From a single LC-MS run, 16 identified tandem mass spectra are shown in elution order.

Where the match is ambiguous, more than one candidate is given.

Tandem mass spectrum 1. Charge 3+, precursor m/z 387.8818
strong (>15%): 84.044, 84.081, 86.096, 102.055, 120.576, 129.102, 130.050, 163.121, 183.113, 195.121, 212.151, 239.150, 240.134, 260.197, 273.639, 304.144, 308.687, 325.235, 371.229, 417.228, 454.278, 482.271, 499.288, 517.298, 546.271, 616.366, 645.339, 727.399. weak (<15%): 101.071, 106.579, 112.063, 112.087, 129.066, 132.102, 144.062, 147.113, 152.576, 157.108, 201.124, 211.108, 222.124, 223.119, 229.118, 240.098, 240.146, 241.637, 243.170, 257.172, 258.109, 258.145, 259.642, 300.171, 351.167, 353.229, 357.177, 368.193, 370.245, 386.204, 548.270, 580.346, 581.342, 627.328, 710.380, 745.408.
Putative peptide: RM[Oxidation]IEVEQKL
Estimated confidence: near certain, 99%
Precursor error: +1.1 ppm | Matched intensity: 68%
Ions assigned: 546.271 b4; 417.228 b3; 616.366 y5; 304.144 b2; 517.298 y4; 102.055 imm(E); 499.288 y4-H2O; 84.044 imm(E-H2O); 482.271 b4-CH4SO; 86.096 imm(L/I); 260.197 y2; 273.639 b4++; 84.081 imm(K-NH3); 645.339 b5; 371.229 y3-NH3; 727.399 y6-H2O; 308.687 y5++; 240.146 b2-CH4SO; 300.171 y5-NH3++; 370.245 y3-H2O; 112.087 imm(R-NH3); 353.229 b3-CH4SO; 229.118 EV internal; 240.098 EQ-H2O internal; 201.124 EV-CO internal; 627.328 b5-H2O; 258.109 EQ internal; 745.408 y6; 101.071 imm(Q); 243.170 y2-NH3; 152.576 b2++; 357.177 VEQ internal; 144.062 b2-NH3++; 386.204 EQK internal; 132.102 y1; 211.108 EV-H2O internal; 581.342 b5-CH4SO; 368.193 EQK-H2O internal; 710.380 b6-CH4SO

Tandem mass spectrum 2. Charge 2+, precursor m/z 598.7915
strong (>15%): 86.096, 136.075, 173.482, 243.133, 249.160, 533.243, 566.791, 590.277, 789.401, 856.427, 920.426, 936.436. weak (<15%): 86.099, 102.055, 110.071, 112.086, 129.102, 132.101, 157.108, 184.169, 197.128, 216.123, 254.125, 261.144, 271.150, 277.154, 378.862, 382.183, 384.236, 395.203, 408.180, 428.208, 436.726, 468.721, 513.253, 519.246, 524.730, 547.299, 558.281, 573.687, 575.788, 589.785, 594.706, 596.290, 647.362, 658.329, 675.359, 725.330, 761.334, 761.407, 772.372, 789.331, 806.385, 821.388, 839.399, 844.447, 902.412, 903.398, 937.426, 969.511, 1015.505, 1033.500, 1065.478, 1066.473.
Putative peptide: YLNRQNM[Oxidation]EL
Estimated confidence: near certain, 99%
Precursor error: +2.4 ppm | Matched intensity: 76%
Ions assigned: 136.075 imm(Y); 249.160 a2; 533.243 b8++; 920.426 y7; 856.427 y7-CH4SO; 789.401 b6; 566.791 precursor-CH4SO++; 936.436 b7; 243.133 y2-H2O; 86.096 imm(L/I); 590.277 precursor-NH3++; 675.359 b5; 589.785 precursor-H2O++; 547.299 b4; 468.721 b7++; 277.154 b2; 524.730 b8-NH3++; 902.412 y7-H2O; 513.253 NRQN internal; 132.101 y1; 408.180 y3; 271.150 NR internal; 903.398 y7-NH3; 772.372 b6-NH3; 647.362 a5; 1033.500 y8; 261.144 y2; 761.407 a6; 806.385 y6; 384.236 LNR internal; 395.203 b6++; 1065.478 b8; 102.055 imm(E); 112.086 imm(R-NH3); 969.511 y8-CH4SO; 658.329 b5-NH3; 1015.505 y8-H2O

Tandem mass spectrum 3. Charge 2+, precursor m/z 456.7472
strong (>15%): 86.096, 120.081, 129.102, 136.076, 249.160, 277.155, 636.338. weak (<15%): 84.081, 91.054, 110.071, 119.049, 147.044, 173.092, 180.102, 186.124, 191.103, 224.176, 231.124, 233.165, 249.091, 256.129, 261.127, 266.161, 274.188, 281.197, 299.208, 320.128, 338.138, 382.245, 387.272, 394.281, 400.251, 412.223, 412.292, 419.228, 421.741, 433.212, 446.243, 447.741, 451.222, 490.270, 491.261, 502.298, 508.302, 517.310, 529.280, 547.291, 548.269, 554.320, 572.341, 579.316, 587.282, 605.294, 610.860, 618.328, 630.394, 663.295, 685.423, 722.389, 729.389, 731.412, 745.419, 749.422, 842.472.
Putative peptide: YLGKIM[Oxidation]TA
Estimated confidence: near certain, 99%
Precursor error: +1.3 ppm | Matched intensity: 64%
Ions assigned: 136.076 imm(Y); 636.338 y6; 249.160 a2; 86.096 imm(L/I); 277.155 b2; 84.081 imm(K-NH3); 749.422 y7; 447.741 precursor-H2O++; 186.124 GK internal; 572.341 y6-CH4SO; 618.328 y6-H2O; 299.208 LGK internal; 191.103 y2; 338.138 y3; 320.128 y3-H2O; 446.243 GKIM[Oxidation] internal; 261.127 IM[Oxidation] internal; 412.292 LGKI internal; 722.389 b6; 490.270 KIM[Oxidation]T internal; 412.223 b7++; 173.092 y2-H2O; 451.222 y4; 249.091 M[Oxidation]T internal; 685.423 y7-CH4SO; 433.212 y4-H2O; 579.316 y5; 731.412 y7-H2O
Probable second peptide in the scan: FLKHPDKDVRL (3+), giving 387.272 y3; 502.298 y4; 630.394 y5; 745.419 y6; 842.472 y7

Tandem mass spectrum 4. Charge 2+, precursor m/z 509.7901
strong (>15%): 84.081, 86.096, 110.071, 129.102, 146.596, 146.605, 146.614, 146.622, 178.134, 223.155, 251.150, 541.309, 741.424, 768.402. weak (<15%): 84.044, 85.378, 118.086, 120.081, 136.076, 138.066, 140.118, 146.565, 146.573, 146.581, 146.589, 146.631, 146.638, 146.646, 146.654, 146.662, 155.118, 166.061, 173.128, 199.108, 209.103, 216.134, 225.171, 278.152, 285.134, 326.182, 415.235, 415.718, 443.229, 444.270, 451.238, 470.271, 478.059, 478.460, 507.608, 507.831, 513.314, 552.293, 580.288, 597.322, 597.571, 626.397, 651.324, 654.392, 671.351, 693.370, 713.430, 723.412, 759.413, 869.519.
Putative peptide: RIAEALSKM
Estimated confidence: very likely, 90%
Precursor error: +1.5 ppm | Matched intensity: 20%
Ions assigned: 84.081 imm(K-NH3); 86.096 imm(L/I); 741.424 b7; 541.309 b5; 654.392 b6; 626.397 a6; 470.271 b4; 713.430 a7; 278.152 y2; 723.412 b7-H2O; 84.044 imm(E-H2O); 513.314 a5; 869.519 b8
Probable second peptide in the scan: HLPPTFHAV (2+), giving 118.086 y1; 251.150 b2; 326.182 y3; 671.351 y6; 693.370 b6; 768.402 y7

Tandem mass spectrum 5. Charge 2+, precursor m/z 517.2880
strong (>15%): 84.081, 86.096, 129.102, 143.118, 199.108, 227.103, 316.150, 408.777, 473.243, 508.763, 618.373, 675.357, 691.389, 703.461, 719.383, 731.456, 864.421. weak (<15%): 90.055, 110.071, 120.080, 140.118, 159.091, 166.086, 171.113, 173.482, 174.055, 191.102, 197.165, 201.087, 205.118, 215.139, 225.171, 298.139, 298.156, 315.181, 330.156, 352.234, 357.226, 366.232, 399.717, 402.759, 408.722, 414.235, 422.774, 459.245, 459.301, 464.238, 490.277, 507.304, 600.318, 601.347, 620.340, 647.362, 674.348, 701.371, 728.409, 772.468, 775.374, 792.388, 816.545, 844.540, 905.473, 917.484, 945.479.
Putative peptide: KLGDWKTSV
Estimated confidence: very likely, 90%
Precursor error: +1.0 ppm | Matched intensity: 20%
Ions assigned: 86.096 imm(L/I); 84.081 imm(K-NH3); 199.108 b4-NH3++; 159.091 imm(W); 792.388 y7; 205.118 y2; 905.473 y8; 600.318 b5; 728.409 b6; 620.340 y5; 414.235 b4
Probable second peptide in the scan: RLYGKIITA (2+), giving 90.055 y1; 191.102 y2; 490.277 b4; 618.373 b5; 731.456 b6; 844.540 b7

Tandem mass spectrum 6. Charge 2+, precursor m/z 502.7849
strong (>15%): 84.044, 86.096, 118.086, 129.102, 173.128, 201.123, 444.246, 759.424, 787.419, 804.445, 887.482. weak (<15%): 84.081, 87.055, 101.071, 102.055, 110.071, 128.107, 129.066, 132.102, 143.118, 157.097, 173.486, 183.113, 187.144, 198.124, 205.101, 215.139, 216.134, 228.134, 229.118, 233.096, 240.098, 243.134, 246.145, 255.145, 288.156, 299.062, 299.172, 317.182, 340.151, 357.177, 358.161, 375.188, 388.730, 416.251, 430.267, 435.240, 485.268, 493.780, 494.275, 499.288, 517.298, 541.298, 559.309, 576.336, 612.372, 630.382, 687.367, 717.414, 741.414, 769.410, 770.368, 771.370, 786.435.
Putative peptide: SLSKTLEQV
Estimated confidence: near certain, 99%
Precursor error: +0.3 ppm | Matched intensity: 82%
Ions assigned: 173.128 a2; 804.445 y7; 86.096 imm(L/I); 201.123 b2; 759.424 b7; 444.246 b8++; 84.044 imm(E-H2O); 118.086 y1; 887.482 b8; 787.419 y7-NH3; 493.780 precursor-H2O++; 84.081 imm(K-NH3); 101.071 imm(Q); 229.118 y2-NH3; 228.134 y2-H2O; 216.134 SK internal; 494.275 precursor-NH3++; 246.145 y2; 183.113 b2-H2O; 630.382 b6; 187.144 TL-CO internal; 215.139 TL internal; 435.240 b8-H2O++; 102.055 imm(E); 612.372 b6-H2O; 741.414 b7-H2O; 375.188 y3; 717.414 y6; 517.298 b5; 317.182 SKT internal; 358.161 y3-NH3; 243.134 LE internal; 786.435 y7-H2O; 499.288 b5-H2O; 198.124 SK-H2O internal; 288.156 b3; 416.251 b4; 430.267 LSKT internal; 357.177 y3-H2O; 299.172 SKT-H2O internal

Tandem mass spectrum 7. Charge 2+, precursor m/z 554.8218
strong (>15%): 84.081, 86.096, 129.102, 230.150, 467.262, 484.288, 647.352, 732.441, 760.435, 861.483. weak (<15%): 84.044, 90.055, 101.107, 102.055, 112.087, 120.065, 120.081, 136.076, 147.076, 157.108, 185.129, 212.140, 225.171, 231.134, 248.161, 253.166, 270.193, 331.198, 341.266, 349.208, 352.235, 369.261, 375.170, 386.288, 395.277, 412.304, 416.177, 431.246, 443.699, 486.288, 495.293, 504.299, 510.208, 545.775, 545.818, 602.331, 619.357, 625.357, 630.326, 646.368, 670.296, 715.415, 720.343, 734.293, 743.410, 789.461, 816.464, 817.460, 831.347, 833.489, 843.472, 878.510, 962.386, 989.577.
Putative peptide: RLVDYITKT
Estimated confidence: near certain, 99%
Precursor error: +0.2 ppm | Matched intensity: 69%
Ions assigned: 484.288 b4; 647.352 b5; 760.435 b6; 861.483 b7; 84.081 imm(K-NH3); 230.150 y2-H2O; 86.096 imm(L/I); 732.441 a6; 467.262 b4-NH3; 843.472 b7-H2O; 833.489 a7; 136.076 imm(Y); 248.161 y2; 545.818 precursor-H2O++; 619.357 a5; 349.208 y3; 630.326 b5-NH3; 369.261 b3; 253.166 b2-NH3; 486.288 b8-H2O++; 989.577 b8; 331.198 y3-H2O; 625.357 y5; 231.134 y2-NH3; 431.246 b7++; 341.266 a3; 495.293 b8++; 112.087 imm(R-NH3); 120.065 y1; 352.235 b3-NH3; 101.107 imm(K); 743.410 b6-NH3; 270.193 b2; 102.055 y1-H2O

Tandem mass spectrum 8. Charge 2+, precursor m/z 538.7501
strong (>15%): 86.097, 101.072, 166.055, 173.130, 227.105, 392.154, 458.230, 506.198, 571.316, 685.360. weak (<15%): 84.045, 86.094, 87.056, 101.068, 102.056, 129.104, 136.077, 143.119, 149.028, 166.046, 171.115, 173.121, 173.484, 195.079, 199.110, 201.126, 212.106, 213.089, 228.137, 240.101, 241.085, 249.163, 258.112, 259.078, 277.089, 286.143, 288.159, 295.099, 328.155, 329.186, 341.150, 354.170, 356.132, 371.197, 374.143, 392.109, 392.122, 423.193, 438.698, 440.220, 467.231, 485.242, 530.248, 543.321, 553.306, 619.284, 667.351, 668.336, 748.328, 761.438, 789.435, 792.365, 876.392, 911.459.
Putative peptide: SLQELNPEM[Oxidation]
Estimated confidence: near certain, 99%
Precursor error: +0.1 ppm | Matched intensity: 83%
Ions assigned: 392.154 y3; 506.198 y4; 166.055 y1; 571.316 b5; 173.130 a2; 685.360 b6; 86.097 imm(L/I); 458.230 b4; 101.072 imm(Q); 227.105 PE internal; 277.089 y2-H2O; 258.112 QE internal; 201.126 b2; 911.459 b8; 199.110 PE-CO internal; 329.186 b3; 374.143 y3-H2O; 84.045 imm(E-H2O); 371.197 LQE internal; 553.306 b5-H2O; 543.321 a5; 295.099 y2; 668.336 b6-NH3; 485.242 QELN internal; 212.106 NP internal; 440.220 b4-H2O; 328.155 y3-CH4SO; 876.392 y7; 667.351 b6-H2O; 102.056 imm(E); 748.328 y6; 530.248 precursor-NH3++; 240.101 QE-H2O internal; 619.284 y5; 228.137 LN internal; 87.056 imm(N); 341.150 NPE internal

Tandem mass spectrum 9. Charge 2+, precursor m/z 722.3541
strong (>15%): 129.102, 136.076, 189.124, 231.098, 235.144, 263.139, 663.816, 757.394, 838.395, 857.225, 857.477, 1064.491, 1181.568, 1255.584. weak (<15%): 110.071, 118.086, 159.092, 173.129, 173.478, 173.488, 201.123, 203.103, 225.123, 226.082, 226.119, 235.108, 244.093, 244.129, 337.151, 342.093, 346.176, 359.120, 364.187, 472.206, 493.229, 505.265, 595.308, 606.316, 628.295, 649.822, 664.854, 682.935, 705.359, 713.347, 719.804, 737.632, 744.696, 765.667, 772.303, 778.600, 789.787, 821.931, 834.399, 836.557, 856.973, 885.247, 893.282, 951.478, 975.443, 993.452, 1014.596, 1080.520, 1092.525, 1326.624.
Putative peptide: YVTEIDQDKYAV
Estimated confidence: near certain, 99%
Precursor error: +0.5 ppm | Matched intensity: 62%
Ions assigned: 136.076 imm(Y); 235.144 a2; 663.816 b11++; 1181.568 y10; 263.139 b2; 231.098 TE internal; 838.395 y7; 1255.584 b10; 189.124 y2; 173.129 VT-CO internal; 203.103 TE-CO internal; 951.478 y8; 713.347 precursor-H2O++; 1080.520 y9; 244.093 DQ internal; 1326.624 b11; 705.359 y6-H2O; 1092.525 b9; 364.187 b3; 595.308 y5; 628.295 b10++; 118.086 y1; 606.316 b5; 359.120 DQD internal; 346.176 b3-H2O; 472.206 IDQD internal; 201.123 VT internal; 493.229 b4; 235.108 YA internal; 244.129 DK internal

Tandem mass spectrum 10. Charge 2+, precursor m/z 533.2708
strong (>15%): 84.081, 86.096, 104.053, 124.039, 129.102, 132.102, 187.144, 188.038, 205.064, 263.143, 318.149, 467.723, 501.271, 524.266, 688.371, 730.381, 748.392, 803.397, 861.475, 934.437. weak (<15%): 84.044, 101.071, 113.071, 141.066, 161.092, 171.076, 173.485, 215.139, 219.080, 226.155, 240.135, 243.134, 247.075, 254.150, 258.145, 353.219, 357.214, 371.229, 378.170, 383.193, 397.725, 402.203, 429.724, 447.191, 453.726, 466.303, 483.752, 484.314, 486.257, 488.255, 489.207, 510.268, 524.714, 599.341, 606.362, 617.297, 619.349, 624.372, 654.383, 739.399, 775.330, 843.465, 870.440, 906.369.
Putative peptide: GM[Oxidation]LEKIDMI
Estimated confidence: near certain, 99%
Precursor error: +2.3 ppm | Matched intensity: 73%
Ions assigned: 86.096 imm(L/I); 934.437 b8; 132.102 y1; 861.475 y7; 205.064 b2; 803.397 b7; 104.053 imm(M); 748.392 y6; 263.143 y2; 467.723 b8++; 84.081 imm(K-NH3); 501.271 precursor-CH4SO++; 524.266 precursor-H2O++; 730.381 y6-H2O; 688.371 b6; 318.149 b3; 619.349 y5; 141.066 b2-CH4SO; 240.135 EK-H2O internal; 447.191 b4; 219.080 DM-CO internal; 484.314 LEKI internal; 215.139 LE-CO internal; 739.399 b7-CH4SO; 371.229 LEK internal; 870.440 b8-CH4SO; 243.134 LE internal; 488.255 KIDM internal; 486.257 EKID internal; 357.214 KID internal; 402.203 b7++; 247.075 DM internal; 254.150 b3-CH4SO; 843.465 y7-H2O; 624.372 b6-CH4SO; 378.170 y3; 383.193 b4-CH4SO; 353.219 LEK-H2O internal; 258.145 EK internal; 84.044 imm(E-H2O)

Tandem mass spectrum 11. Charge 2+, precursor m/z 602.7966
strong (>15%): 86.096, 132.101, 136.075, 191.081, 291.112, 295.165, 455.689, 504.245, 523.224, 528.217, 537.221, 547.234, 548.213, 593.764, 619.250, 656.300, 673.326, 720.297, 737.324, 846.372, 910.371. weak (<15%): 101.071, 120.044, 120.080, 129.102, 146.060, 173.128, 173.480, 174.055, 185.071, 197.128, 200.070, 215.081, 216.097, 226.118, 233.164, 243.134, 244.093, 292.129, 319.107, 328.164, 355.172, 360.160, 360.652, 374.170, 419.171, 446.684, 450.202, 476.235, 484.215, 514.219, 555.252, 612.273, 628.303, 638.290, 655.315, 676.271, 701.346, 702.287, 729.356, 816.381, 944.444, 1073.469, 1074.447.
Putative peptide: FLQDPQSQEL
Estimated confidence: very likely, 90%
Precursor error: +1.2 ppm | Matched intensity: 13%
Ions assigned: 86.096 imm(L/I); 504.245 b4; 132.101 y1; 243.134 y2-H2O; 701.346 y6; 729.356 b6; 944.444 b8; 120.080 imm(F); 233.164 a2; 816.381 b7; 101.071 imm(Q); 476.235 y4

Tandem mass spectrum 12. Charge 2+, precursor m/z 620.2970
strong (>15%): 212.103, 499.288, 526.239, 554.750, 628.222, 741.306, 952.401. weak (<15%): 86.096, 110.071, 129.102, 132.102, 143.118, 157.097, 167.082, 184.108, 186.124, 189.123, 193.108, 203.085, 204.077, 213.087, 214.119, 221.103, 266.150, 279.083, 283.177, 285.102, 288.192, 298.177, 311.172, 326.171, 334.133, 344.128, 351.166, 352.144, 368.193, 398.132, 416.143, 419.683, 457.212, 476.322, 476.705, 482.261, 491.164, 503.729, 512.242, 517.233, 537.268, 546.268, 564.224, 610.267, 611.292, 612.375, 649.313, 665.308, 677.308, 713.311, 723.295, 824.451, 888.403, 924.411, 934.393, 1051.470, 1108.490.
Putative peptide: HM[Oxidation]MPDLPNVGL
Estimated confidence: very likely, 95%
Precursor error: +0.5 ppm | Matched intensity: 89%
Ions assigned: 741.306 b6; 526.239 b9++; 952.401 b8; 499.288 y5; 212.103 PN internal; 554.750 b10++; 628.222 b5; 476.705 b8++; 1051.470 b9; 285.102 b2; 189.123 y2; 416.143 b3; 611.292 precursor-H2O++; 713.311 a6; 677.308 b6-CH4SO; 288.192 y3; 888.403 b8-CH4SO; 110.071 imm(H); 311.172 PNV internal; 86.096 imm(L/I); 221.103 b2-CH4SO; 132.102 y1; 352.144 b3-CH4SO; 1108.490 b10; 564.224 b5-CH4SO; 213.087 PD internal; 398.132 b3-H2O; 482.261 y5-NH3; 326.171 PDL internal; 184.108 PN-CO internal; 419.683 b7++; 368.193 PNVG internal; 824.451 y8; 723.295 b6-H2O; 157.097 VG internal; 186.124 NV-CO internal; 344.128 MPD internal; 279.083 M[Oxidation]M internal; 612.375 y6; 517.233 b9-H2O++; 129.102 VG-CO internal; 934.393 b8-H2O; 537.268 PDLPN internal; 491.164 M[Oxidation]MPD internal; 457.212 MPDL internal; 214.119 NV internal; 924.411 a8

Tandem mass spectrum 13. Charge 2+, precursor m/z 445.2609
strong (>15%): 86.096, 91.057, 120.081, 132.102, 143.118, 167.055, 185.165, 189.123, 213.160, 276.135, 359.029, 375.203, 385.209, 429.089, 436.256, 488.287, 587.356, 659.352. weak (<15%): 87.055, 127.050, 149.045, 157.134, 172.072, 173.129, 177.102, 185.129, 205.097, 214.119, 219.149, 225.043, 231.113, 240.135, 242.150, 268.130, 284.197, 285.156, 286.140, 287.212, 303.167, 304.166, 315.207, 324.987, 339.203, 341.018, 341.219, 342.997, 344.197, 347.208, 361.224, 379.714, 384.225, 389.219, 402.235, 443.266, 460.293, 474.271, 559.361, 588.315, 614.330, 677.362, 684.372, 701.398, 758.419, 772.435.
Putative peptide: VLAGFVNGL
Estimated confidence: near certain, 99%
Precursor error: +0.4 ppm | Matched intensity: 59%
Ions assigned: 86.096 imm(L/I); 185.165 a2; 213.160 b2; 120.081 imm(F); 189.123 y2; 488.287 b5; 132.102 y1; 436.256 precursor-H2O++; 276.135 AGF internal; 385.209 y4-NH3; 375.203 AGFV internal; 587.356 b6; 460.293 a5; 286.140 y3-NH3; 758.419 b8; 303.167 y3; 87.055 imm(N); 701.398 b7; 677.362 y7; 285.156 y3-H2O; 384.225 y4-H2O; 304.166 GFV internal; 284.197 b3; 172.072 NG internal; 205.097 GF internal; 242.150 LAG internal; 185.129 LA internal; 177.102 GF-CO internal; 341.219 b4; 389.219 LAGF internal; 559.361 a6; 402.235 y4; 684.372 b7-NH3; 214.119 VN internal; 157.134 LA-CO internal

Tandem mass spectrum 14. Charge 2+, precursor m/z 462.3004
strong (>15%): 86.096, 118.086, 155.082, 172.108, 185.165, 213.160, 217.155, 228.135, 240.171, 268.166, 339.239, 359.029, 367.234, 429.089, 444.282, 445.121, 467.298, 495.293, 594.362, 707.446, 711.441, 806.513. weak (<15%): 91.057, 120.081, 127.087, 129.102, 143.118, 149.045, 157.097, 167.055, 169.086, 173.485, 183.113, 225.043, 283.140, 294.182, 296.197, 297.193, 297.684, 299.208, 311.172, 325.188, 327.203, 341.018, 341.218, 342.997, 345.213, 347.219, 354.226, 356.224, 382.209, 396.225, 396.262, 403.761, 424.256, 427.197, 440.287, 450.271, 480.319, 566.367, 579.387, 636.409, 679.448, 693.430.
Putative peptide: VIPGIVGAVV
Estimated confidence: near certain, 99%
Precursor error: +1.2 ppm | Matched intensity: 63%
Ions assigned: 118.086 y1; 185.165 a2; 86.096 imm(L/I); 495.293 PGIVGA internal; 155.082 PG internal; 711.441 y8; 268.166 IPG internal; 707.446 b8; 213.160 b2; 806.513 b9; 367.234 b4; 217.155 y2; 228.135 VGA internal; 444.282 y5; 339.239 a4; 480.319 b5; 327.203 y4-H2O; 424.256 PGIVG internal; 579.387 b6; 345.213 y4; 636.409 b7; 157.097 VG internal; 129.102 VG-CO internal; 341.218 IVGA internal; 127.087 PG-CO internal; 679.448 a8

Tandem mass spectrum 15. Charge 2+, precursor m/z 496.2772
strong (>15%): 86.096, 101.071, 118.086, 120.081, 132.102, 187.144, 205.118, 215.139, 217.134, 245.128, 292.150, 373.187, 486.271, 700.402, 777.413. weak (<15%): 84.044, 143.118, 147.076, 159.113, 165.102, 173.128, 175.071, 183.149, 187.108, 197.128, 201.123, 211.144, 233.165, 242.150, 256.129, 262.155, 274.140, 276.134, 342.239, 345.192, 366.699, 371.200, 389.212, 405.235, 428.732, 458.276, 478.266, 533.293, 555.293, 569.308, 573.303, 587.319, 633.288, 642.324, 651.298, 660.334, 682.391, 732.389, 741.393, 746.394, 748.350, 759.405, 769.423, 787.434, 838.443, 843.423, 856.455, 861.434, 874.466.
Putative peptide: TLPFQLSSV
Estimated confidence: near certain, 99%
Precursor error: +1.3 ppm | Matched intensity: 80%
Ions assigned: 187.144 a2; 86.096 imm(L/I); 373.187 PFQ internal; 205.118 y2; 215.139 b2; 118.086 y1; 777.413 y7; 217.134 PF-CO internal; 245.128 PF internal; 101.071 imm(Q); 292.150 y3; 700.402 b6; 120.081 imm(F); 486.271 LPFQ internal; 175.071 SS internal; 787.434 b7; 769.423 b7-H2O; 405.235 y4; 587.319 b5; 682.391 b6-H2O; 856.455 b8-H2O; 276.134 FQ internal; 573.303 PFQLS internal; 187.108 y2-H2O; 84.044 imm(Q-NH3); 569.308 b5-H2O; 874.466 b8; 147.076 SS-CO internal; 533.293 y5; 242.150 QL internal; 173.128 LS-CO internal; 201.123 LS internal; 274.140 y3-H2O; 183.149 LP-CO internal; 759.405 y7-H2O; 211.144 LP internal; 660.334 PFQLSS internal; 197.128 b2-H2O
Probable second peptide in the scan: FLDSTSPLL (2+), giving 132.102 y1; 342.239 y3; 651.298 b6; 748.350 b7; 861.434 b8

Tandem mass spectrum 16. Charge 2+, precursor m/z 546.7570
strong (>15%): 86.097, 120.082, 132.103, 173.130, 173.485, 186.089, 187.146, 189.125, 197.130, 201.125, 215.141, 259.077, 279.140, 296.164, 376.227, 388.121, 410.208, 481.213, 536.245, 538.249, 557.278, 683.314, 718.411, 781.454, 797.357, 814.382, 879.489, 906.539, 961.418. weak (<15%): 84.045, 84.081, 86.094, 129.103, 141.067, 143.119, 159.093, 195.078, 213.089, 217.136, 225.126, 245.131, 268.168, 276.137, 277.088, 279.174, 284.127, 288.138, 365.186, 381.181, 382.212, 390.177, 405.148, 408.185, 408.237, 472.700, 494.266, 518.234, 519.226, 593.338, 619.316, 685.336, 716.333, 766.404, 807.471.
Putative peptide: [Gln->pyro-Glu]-QLANFQEM[Oxidation]L
Estimated confidence: near certain, 99%
Precursor error: +3.4 ppm | Matched intensity: 57%
Ions assigned: 86.097 imm(L/I); 557.278 b5; 132.103 y1; 197.130 a2; 120.082 imm(F); 410.208 b4; 683.314 y5; 797.357 y6; 814.382 b7; 186.089 AN internal; 296.164 b3; 536.245 y4; 279.140 y2; 961.418 b8; 538.249 precursor-NH3++; 215.141 y2-CH4SO; 259.077 EM[Oxidation]-H2O internal; 225.126 b2; 84.045 a1; 408.185 y3; 518.234 y4-H2O; 390.177 y3-H2O; 268.168 a3; 276.137 FQ internal; 405.148 QEM[Oxidation] internal; 382.212 a4; 519.226 NFQE internal; 277.088 EM[Oxidation] internal; 685.336 b6; 619.316 y5-CH4SO

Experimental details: The sample comes from Homo sapiens. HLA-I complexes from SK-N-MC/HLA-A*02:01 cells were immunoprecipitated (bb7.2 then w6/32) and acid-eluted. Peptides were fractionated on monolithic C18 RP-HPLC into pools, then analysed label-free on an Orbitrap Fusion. Sample details: run type: fraction series; strain: SK-N-MC expressing HLA-A*02:01; material: cells; health: Ewing sarcoma; treatment: interferon gamma; dose: 100 IU/mL; time: 24 h; extract: HLA class I peptides (bb7.2 immunoprecipitation); fraction: 7. No protease step here; the peptides were measured undigested. Fragmentation was carried out by HCD, with Orbitrap Fusion as the instrument.